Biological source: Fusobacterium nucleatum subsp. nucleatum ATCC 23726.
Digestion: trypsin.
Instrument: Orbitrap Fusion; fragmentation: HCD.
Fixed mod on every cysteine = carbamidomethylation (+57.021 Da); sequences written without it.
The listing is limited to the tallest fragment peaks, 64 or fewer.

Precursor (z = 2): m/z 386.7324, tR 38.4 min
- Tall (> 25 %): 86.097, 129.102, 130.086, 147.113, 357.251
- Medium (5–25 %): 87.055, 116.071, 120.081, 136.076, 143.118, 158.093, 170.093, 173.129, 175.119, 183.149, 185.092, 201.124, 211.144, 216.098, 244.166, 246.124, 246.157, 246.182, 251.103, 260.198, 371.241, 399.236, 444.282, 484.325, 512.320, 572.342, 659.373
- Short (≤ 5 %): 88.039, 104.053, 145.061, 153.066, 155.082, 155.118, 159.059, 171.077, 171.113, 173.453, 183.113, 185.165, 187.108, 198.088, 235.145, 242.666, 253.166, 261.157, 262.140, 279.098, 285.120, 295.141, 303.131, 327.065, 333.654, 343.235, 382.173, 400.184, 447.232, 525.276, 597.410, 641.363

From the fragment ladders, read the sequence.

Precursor neutral mass is 771.450 Da (m/z 386.7324, charge state 2+).

y series, reading in from the C-terminus, initial value water plus a proton (19.018):
y1 147.113: +128.095 = K
y2 260.198: +113.085 = L/I
y3 357.251: +97.053 = P
y4 444.282: +87.031 = S
y(n) 572.342: +128.060 = a gap consistent with Q, or A + G
y(n) 659.373: +87.031 = S
Whole peptide (MH+) minus the last y ion: 113.08 = L/I

Together the steps give LS[128.060 Da]SPLK, with each open stretch written as its mass. Leu and Ile weigh the same, so both are written L.

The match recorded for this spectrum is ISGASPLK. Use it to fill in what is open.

128.060 = GA (calculated 128.059)
The whole peptide comes to 771.449 Da, against 771.450 measured.

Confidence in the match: 98%
Fragment matches: 86.097 Imm-L/I | 129.102 y1-H2O | 130.086 y1-NH3 | 145.061 internal-SG | 147.113 y1 | 173.129 a2 | 183.113 b2-H2O | 183.149 internal-PL-CO | 185.092 internal-SP | 198.088 internal-SGA-H2O | 201.124 b2 | 211.144 internal-PL | 216.098 internal-SGA | 260.198 y2 | 303.131 internal-SGAS | 357.251 y3 | 444.282 y4 | 572.342 y6 | 641.363 y7-H2O | 659.373 y7